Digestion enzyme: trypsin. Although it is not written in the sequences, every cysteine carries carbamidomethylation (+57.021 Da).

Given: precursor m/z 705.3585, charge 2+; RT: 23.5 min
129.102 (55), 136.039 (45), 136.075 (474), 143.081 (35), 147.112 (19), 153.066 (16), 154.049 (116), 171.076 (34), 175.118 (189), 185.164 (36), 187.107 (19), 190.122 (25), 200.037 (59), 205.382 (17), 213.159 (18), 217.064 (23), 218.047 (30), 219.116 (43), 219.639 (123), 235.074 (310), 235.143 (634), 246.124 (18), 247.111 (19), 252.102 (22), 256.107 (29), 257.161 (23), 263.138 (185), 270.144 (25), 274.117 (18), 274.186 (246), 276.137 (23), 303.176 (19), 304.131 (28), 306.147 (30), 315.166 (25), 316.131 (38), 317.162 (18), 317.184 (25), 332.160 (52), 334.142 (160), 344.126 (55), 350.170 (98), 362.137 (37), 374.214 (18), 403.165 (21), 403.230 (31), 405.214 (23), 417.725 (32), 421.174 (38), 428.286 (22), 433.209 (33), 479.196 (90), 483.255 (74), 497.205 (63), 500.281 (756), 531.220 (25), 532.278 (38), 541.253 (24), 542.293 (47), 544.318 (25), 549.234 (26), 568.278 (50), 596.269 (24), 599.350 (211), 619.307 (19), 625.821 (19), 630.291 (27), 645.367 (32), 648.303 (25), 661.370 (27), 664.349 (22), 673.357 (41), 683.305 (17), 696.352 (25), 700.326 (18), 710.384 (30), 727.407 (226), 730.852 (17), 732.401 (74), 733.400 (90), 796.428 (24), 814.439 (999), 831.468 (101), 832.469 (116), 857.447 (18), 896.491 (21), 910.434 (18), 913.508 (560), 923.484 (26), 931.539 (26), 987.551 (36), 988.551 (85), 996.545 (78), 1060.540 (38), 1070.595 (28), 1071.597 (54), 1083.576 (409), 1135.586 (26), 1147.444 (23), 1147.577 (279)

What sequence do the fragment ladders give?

The precursor, m/z 705.3585 with charge state 2+, has neutral mass 1408.702 Da.

Here is the y series, read from the C-terminus and starting from water plus a proton (19.018):
y1 175.118: +156.100 = R
y2 274.186: +99.068 = V
y3 403.230: +129.044 = E
y4 500.281: +97.051 = P
y5 599.350: +99.069 = V
y6 727.407: +128.057 = Q
y7 814.439: +87.032 = S
y8 913.508: +99.069 = V
y9 1060.540: +147.032 = M(+15.99)
y10 1147.577: +87.037 = S
From the final y ion to the whole peptide (MH+): 262.13 = possibly V + Y (order not shown)

b ladder from the N-terminus, baseline proton = 1.007:
b2 263.138: +262.131 = possibly V + Y (order not shown)
b3 350.170: +87.032 = S
b4 497.205: +147.035 = M(+15.99)
b5 596.269: +99.064 = V
b6 683.305: +87.036 = S
b8 910.434: +227.129 = possibly A + R, or L/I + N, or Q + V (order not shown)

Partial sequence: (262.131 Da)SM[Oxidation]VSQVPEVR.

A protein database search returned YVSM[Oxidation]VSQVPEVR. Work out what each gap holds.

YV weighs 262.132, for the gap of 262.131.
Total: 1408.702 Da calculated, 1408.702 Da from the precursor.

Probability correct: 99%
Assignments:
m/z 136.08: imm Y
m/z 175.12: y1
m/z 187.11: internal VS
m/z 217.06: internal SM[Oxidation]-H2O
m/z 219.12: internal M[Oxidation]V-CO
m/z 235.07: internal SM[Oxidation]
m/z 235.14: a2
m/z 247.11: internal M[Oxidation]V
m/z 257.16: y2-NH3
m/z 263.14: b2
m/z 274.19: y2
m/z 315.17: internal VSQ
m/z 316.13: internal VSM[Oxidation]-H2O
m/z 332.16: b3-H2O
m/z 334.14: internal VSM[Oxidation]
m/z 350.17: b3
m/z 403.23: y3
m/z 421.17: internal SM[Oxidation]VS
m/z 433.21: b4-CH4SO
m/z 479.20: b4-H2O
m/z 483.26: y4-NH3
m/z 497.21: b4
m/z 500.28: y4
m/z 532.28: b5-CH4SO
m/z 568.28: a5
m/z 596.27: b5
m/z 599.35: y5
m/z 619.31: b6-CH4SO
m/z 673.36: p-CH4SO++
m/z 683.31: b6
m/z 696.35: p-H2O++
m/z 710.38: y6-NH3
m/z 727.41: y6
m/z 796.43: y7-H2O
m/z 814.44: y7
m/z 910.43: b8
m/z 913.51: y8
m/z 996.55: y9-CH4SO
m/z 1060.54: y9
m/z 1083.58: y10-CH4SO
m/z 1147.58: y10